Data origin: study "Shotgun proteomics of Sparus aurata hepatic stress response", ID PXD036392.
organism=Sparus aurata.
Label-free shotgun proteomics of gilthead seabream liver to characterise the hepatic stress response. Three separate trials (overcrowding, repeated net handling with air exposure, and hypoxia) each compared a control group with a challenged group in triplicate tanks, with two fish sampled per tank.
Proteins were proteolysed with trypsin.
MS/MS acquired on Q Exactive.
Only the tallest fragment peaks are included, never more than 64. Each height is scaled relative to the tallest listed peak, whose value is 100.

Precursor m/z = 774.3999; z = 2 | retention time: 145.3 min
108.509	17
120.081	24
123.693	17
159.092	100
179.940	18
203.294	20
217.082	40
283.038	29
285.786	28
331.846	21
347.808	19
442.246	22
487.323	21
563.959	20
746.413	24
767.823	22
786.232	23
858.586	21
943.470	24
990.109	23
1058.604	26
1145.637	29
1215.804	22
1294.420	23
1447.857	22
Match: SEWSSLLEELVQK (prob. 90%)
Theoretical neutral mass: 1546.7879 Da | Mass error: -1.7 ppm | Cleavages seen: 4 of 12 | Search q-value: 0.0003 | Source protein: ATP-dependent 6-phosphofructokinase (PFKL, A0A671Z490)
Marked peaks:
159.092,W immonium
217.082,b2
487.323,y4
1058.604,y9
1145.637,y10